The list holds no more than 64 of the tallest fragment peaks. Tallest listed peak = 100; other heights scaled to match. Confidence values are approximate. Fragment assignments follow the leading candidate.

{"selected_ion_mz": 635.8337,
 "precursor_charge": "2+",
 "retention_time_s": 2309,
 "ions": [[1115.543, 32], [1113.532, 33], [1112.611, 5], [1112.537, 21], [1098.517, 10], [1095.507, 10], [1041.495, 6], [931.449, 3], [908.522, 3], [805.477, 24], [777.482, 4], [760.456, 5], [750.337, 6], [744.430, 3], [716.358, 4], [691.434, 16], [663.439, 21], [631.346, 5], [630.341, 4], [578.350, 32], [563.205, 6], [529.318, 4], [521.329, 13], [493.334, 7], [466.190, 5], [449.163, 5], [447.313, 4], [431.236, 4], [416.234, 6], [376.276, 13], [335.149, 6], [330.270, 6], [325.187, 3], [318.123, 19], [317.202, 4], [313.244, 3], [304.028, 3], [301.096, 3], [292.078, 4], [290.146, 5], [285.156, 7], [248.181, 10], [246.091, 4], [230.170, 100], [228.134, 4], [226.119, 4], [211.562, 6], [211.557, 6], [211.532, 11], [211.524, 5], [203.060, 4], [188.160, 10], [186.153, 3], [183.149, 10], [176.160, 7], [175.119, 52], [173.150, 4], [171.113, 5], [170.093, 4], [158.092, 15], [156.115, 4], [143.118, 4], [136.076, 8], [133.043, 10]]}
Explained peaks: 175.12 (y1) | 335.15 (y2) | 466.19 (y3) | 750.34 (y6) | 521.33 (b2) | 578.35 (b3) | 691.43 (b4) | 805.48 (b5) | 158.09 (y1-NH3) | 318.12 (y2-NH3) | 449.16 (y3-NH3) | 563.21 (y4-NH3) | 330.27 (a1) | 493.33 (a2) | 663.44 (a4) | 777.48 (a5) | 285.16 (GLN internal) | 133.04 (imm. C(cam)) | 136.08 (imm. Y) | 230.17 (whole tag)
Candidate peptides:
1. K[+229.1629]YGLNMC[+57.0215]R, 0.60
2. [+229.1629]-KYGLNMC[+57.0215]R, 0.20
The fragments leave the site open.

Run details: Sample from Mus musculus. Sample details: material: liver. The peptides result from digestion with trypsin. Instrument used: Q Exactive HF.